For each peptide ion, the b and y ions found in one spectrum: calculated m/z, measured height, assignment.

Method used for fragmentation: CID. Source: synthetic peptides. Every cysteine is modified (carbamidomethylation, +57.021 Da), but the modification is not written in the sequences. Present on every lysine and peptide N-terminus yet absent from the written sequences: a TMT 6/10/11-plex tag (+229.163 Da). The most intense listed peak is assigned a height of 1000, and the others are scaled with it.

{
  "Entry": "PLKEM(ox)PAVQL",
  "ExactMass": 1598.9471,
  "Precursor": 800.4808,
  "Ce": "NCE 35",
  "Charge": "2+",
  "mz": [359.23, 440.31, 527.32, 537.33, 621.37, 670.90, 734.93, 926.61, 1073.64, 1241.73, 1340.80],
  "intensity": [74, 37, 111, 74, 333, 667, 1000, 111, 111, 74, 74],
  "assignment": ["y3", "b2", "y5", "b5(2+)", "b7(2+)", "b8(2+)", "b9(2+)", "b4", "b5", "b7", "b8"]
}

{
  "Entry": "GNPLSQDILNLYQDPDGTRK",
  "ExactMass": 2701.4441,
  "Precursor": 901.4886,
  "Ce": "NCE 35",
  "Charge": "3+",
  "mz": [287.19, 345.73, 376.28, 401.23, 403.24, 451.77, 498.29, 532.38, 611.37, 633.42, 690.45, 698.40, 805.47, 824.95, 826.46, 881.49, 902.53, 939.00, 941.49, 1003.03, 1017.55, 1046.55, 1054.57, 1103.09, 1145.61, 1164.10, 1167.66, 1208.64, 1281.70, 1308.67, 1394.78, 1421.76, 1535.80, 1557.85, 1648.89, 1685.91, 1800.93],
  "intensity": [30, 1000, 240, 150, 30, 80, 50, 40, 210, 40, 330, 220, 50, 110, 130, 500, 170, 60, 500, 20, 110, 120, 170, 50, 100, 50, 130, 70, 90, 120, 80, 30, 30, 50, 50, 30, 920],
  "assignment": ["b1", "y4(2+)", "y1", "b2", "y5(2+)", "y6(2+)", "b3", "y2", "b4", "y3", "y4", "b5", "y5", "y12(2+)", "b6", "y13(2+)", "y6", "y14(2+)", "b7", "y15(2+)", "y7", "y16(2+)", "b8", "y17(2+)", "y8", "b19(2+)", "b9", "y19(2+)", "b10", "y9", "b11", "y10", "y11", "b12", "y12", "b13", "b14"]
}

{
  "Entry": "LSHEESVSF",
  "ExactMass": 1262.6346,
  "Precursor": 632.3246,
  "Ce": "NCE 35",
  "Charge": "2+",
  "mz": [253.12, 343.25, 352.19, 413.22, 430.29, 439.22, 456.73, 506.27, 549.79, 567.35, 568.26, 696.39, 697.30, 825.43, 912.46, 1011.53],
  "intensity": [87, 14, 14, 551, 14, 29, 696, 362, 1000, 101, 43, 87, 29, 145, 72, 145],
  "assignment": ["y2", "b1", "y3", "b5(2+)", "b2", "y4", "b6(2+)", "b7(2+)", "b8(2+)", "b3", "y5", "b4", "y6", "b5", "b6", "b7"]
}

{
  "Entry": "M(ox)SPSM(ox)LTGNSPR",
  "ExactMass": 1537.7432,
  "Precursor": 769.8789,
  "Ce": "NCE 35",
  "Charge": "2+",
  "mz": [272.17, 316.16, 359.20, 372.70, 377.21, 446.22, 464.24, 473.25, 489.74, 530.27, 538.26, 561.29, 581.78, 631.32, 648.32, 744.40, 795.36, 891.44, 908.44, 978.47, 1009.49, 1066.51, 1075.52, 1162.55, 1180.55, 1267.59, 1364.64],
  "intensity": [250, 10, 110, 190, 510, 40, 500, 110, 10, 460, 10, 40, 30, 300, 110, 210, 100, 150, 170, 100, 290, 80, 1000, 800, 170, 290, 80],
  "assignment": ["y2", "y6(2+)", "y3", "y7(2+)", "b1", "y8(2+)", "b2", "y4", "y9(2+)", "y5", "y10(2+)", "b3", "y11(2+)", "y6", "b4", "y7", "b5", "y8", "b6", "y9", "b7", "b8", "y10", "y11", "b9", "b10", "b11"]
}

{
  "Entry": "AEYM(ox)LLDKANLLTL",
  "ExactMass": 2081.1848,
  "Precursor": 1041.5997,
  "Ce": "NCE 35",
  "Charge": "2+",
  "mz": [301.21, 430.25, 573.36, 593.31, 719.90, 740.35, 755.42, 812.44, 826.98, 853.43, 868.99, 891.50, 925.53, 966.52, 976.05, 1001.66, 1081.54, 1116.68, 1229.77, 1342.85, 1438.80, 1489.89, 1509.84, 1652.95, 1781.99],
  "intensity": [20, 100, 20, 70, 100, 90, 130, 420, 30, 110, 770, 20, 1000, 330, 540, 570, 310, 110, 70, 60, 20, 20, 30, 40, 10],
  "assignment": ["b1", "b2", "y5", "b3", "b8(2+)", "b4", "b9(2+)", "b10(2+)", "y12(2+)", "b5", "b11(2+)", "y13(2+)", "b12(2+)", "b6", "b13(2+)", "y7", "b7", "y8", "y9", "y10", "b8", "y11", "b9", "y12", "y13"]
}

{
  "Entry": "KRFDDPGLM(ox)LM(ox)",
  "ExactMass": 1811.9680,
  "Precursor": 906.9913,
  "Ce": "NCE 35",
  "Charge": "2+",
  "mz": [560.83, 596.28, 613.78, 693.33, 694.41, 767.93, 808.36, 824.47, 1005.62, 1120.65],
  "intensity": [125, 36, 18, 375, 89, 36, 107, 54, 250, 1000],
  "assignment": ["b5(2+)", "y5", "y10(2+)", "y6", "b8(2+)", "b9(2+)", "y7", "b10(2+)", "b4", "b5"]
}

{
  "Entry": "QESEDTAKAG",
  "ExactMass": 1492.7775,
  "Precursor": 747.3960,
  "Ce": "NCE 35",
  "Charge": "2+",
  "mz": [358.23, 487.27, 504.33, 574.30, 575.37, 674.36, 676.42, 703.35, 709.88, 791.45, 818.37, 919.42, 920.49, 990.46, 1007.52, 1136.56],
  "intensity": [143, 264, 77, 55, 77, 1000, 527, 308, 406, 88, 472, 22, 88, 77, 187, 55],
  "assignment": ["b1", "b2", "y3", "b3", "y4", "b8(2+)", "y5", "b4", "b9(2+)", "y6", "b5", "b6", "y7", "b7", "y8", "y9"]
}

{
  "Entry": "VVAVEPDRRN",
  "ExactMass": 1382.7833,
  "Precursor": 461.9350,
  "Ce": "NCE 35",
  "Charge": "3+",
  "mz": [223.14, 280.65, 289.16, 329.24, 393.70, 428.31, 443.23, 445.26, 478.75, 499.34, 528.28, 548.32, 598.41, 626.37, 657.34, 727.46, 939.53],
  "intensity": [900, 20, 50, 1000, 20, 160, 50, 130, 20, 300, 90, 20, 310, 60, 20, 490, 160],
  "assignment": ["y3(2+)", "y4(2+)", "y2", "b1", "y6(2+)", "b2", "y7(2+)", "y3", "y8(2+)", "b3", "y9(2+)", "b8(2+)", "b4", "b9(2+)", "y5", "b5", "b7"]
}